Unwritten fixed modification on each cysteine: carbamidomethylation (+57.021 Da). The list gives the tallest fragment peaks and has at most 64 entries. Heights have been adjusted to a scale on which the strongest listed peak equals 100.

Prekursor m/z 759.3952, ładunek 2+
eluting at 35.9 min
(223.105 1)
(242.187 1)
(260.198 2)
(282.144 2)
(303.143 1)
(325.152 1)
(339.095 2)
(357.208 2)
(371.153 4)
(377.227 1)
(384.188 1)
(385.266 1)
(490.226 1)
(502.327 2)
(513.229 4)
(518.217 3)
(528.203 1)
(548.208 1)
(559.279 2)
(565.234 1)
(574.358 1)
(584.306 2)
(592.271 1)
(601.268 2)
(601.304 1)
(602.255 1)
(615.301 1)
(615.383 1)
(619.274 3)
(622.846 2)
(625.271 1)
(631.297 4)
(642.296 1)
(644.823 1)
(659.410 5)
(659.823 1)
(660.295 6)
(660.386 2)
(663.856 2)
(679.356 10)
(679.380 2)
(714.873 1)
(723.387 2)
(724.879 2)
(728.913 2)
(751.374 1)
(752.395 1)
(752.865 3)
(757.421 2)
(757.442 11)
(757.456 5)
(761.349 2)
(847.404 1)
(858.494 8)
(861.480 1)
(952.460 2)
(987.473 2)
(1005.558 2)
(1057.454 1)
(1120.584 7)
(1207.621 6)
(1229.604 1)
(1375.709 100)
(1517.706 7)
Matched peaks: y2 = 260.198; y4 = 502.327; y6 = 660.386; y7 = 757.442; y8 = 858.494; y9 = 1005.558; y10 = 1120.584; y11 = 1207.621; y13 = 1375.709; b6 = 513.229; b7 = 660.295; b8 = 761.349; y2-H2O = 242.187; y13-H2O++ = 679.356; y14-H2O++ = 714.873; b7-H2O = 642.296; PASD internal = 371.153; PASDFT internal = 619.274
Leading candidate: AAPASDFTPSAEIIK - very strong, 99%
Modified residues: none
Calculated monoisotopic mass: 1516.7773 Da
Share of listed intensity explained: 67%
Cleavages seen: 9 of 14
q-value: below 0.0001
Protein: Aminopeptidase (CCNA_02933, A0A0H3CBT6)
Species: Caulobacter vibrioides
Observed mass: 1516.776 Da

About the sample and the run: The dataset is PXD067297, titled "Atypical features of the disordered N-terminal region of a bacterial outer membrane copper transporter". In terms of species, the sample is from Caulobacter vibrioides NA1000. Conditions of this sample: strain: NA1000; medium: PYE. The digest was prepared with trypsin. Measurements were performed with timsTOF Pro as the instrument.